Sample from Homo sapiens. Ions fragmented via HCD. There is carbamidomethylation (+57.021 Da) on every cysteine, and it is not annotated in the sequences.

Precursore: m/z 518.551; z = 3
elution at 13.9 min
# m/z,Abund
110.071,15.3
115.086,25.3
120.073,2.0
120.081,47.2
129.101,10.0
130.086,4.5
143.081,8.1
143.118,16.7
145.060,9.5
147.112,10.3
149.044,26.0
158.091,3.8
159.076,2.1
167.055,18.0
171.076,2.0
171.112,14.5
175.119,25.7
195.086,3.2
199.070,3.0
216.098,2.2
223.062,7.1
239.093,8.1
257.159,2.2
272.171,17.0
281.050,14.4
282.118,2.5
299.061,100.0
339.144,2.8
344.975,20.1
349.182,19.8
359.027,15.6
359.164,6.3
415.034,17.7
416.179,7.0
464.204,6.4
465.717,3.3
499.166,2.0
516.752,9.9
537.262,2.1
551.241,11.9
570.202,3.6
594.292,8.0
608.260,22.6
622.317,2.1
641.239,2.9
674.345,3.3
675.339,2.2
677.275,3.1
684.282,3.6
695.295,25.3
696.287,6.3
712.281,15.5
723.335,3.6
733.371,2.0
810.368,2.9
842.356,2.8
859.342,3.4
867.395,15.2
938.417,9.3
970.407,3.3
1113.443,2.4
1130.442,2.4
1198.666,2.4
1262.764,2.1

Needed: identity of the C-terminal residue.
R, that is, arginine.

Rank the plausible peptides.
AASGHCGAFSGSDSSR
Assignment confidence: very high

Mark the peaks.
F immonium	120.081
y1	175.119
a2	115.086
y7	695.295
y6	608.260
y3	349.182
b8	712.281
H immonium	110.071
y5	551.241
b2	143.081
y4	464.204
y1-NH3	158.091
a8	684.282
b9	859.342
y10	970.407
y7-H2O	677.275
b7	641.239
y8	842.356
y7-H2O++	339.144
int. SGH	282.118
y11-NH3	1113.443
y11	1130.442
int. ASG	216.098

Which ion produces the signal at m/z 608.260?
m/z 608.260 corresponds to y6, i.e. the last 6 residues (GSDSSR), charge 1+.

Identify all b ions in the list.
b2, b7, b8 and b9.

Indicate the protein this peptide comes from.
Constitutive coactivator of PPAR-gamma-like protein 1 (FAM120A, Q9NZB2), residues 914 to 929.

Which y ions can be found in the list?
y1, y3, y4, y5, y6, y7, y8, y10 and y11.